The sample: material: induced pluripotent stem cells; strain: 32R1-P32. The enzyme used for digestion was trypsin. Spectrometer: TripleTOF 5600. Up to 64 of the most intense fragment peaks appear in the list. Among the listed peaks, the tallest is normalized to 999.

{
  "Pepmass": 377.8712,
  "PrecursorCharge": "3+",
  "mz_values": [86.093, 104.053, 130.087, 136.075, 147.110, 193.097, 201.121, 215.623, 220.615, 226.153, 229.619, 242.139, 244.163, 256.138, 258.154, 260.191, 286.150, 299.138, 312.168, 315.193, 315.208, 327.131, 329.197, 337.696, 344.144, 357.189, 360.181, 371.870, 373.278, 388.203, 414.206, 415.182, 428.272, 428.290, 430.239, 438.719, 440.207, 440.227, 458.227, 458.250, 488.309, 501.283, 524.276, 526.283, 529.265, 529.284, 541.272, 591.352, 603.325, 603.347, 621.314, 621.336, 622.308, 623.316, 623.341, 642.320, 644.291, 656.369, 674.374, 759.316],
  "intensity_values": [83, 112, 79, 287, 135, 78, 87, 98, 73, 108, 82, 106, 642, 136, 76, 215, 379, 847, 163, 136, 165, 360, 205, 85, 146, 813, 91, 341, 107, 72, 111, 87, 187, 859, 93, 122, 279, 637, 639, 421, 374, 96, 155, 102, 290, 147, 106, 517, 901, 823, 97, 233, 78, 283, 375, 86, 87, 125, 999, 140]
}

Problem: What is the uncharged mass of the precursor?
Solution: Using (m/z − 1.00728) × 3, the mass is 1130.592 Da.

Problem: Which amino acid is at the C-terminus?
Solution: K = lysine.

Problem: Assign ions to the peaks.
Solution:
ion	m/z
y1	147.110
y2	260.191
y3	373.278
y4	488.309
y5	603.325
y6	674.374
y6^2	337.696
y7^2	388.203
b2	286.150
b3	357.189
b4	458.227
b4^2	229.619
b5	529.265
b6	644.291
b7	759.316
y1-17	130.087
y6-18	656.369
b4-18	440.227
b4-18^2	220.615
b5-18^2	256.138
a2	258.154
a3	329.197
a4	430.239
p-18^3	371.870
int. DDL	344.144
L/I immonium	86.093

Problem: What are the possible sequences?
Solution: REATADDLIK [99%]

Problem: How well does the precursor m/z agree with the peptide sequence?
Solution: The expected m/z is 377.8717, making the error -1.2 ppm.

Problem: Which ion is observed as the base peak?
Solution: The peak at m/z 674.374 belongs to y6, i.e. the last 6 residues (ADDLIK), charge 1+.

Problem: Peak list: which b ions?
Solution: b2, b3, b4, b5, b6 and b7.